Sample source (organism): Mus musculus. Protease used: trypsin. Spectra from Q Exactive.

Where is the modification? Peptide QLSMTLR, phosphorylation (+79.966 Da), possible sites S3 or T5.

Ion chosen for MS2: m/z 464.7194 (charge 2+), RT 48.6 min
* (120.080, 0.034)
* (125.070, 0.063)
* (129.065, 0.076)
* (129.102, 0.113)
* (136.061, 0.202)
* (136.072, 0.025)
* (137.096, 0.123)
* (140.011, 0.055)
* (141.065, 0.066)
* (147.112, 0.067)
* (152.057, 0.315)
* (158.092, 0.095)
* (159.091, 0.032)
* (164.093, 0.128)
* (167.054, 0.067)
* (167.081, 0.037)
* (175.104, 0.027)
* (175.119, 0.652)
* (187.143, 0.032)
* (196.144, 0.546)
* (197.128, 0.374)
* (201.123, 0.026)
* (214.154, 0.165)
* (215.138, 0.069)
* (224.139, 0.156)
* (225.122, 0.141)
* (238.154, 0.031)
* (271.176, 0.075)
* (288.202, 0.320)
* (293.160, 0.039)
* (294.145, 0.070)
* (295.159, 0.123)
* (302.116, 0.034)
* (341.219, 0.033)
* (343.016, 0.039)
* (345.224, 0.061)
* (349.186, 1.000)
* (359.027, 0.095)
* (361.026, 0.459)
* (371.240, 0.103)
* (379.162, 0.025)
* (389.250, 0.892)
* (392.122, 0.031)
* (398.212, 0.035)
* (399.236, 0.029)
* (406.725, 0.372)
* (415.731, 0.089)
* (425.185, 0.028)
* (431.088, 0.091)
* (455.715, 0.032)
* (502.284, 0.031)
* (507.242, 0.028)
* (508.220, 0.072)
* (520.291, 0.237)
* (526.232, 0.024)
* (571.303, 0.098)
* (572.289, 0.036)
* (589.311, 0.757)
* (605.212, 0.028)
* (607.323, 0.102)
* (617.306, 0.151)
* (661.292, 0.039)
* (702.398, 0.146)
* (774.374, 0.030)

Assigned site S3: QLS[Phospho]MTLR. A fit to y3 at 389.250 and y4 at 520.291 is obtained with S3 and not with T5.

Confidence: very high
Peak annotations:
  389.25 y3
  589.31 y5-H3PO4
  175.12 y1
  197.13 internal-TL-H2O
  288.20 y2
  520.29 y4
  214.15 a2
  224.14 b2-H2O
  702.40 y6-H3PO4
  225.12 b2-NH3
  295.16 y5-H3PO4++
  371.24 y3-H2O
  158.09 y1-NH3
  415.73 prec-H3PO4++
  271.18 y2-NH3
  215.14 internal-TL
  455.72 prec-H2O++
  187.14 internal-TL-CO
  502.28 y4-H2O
  392.12 b3-NH3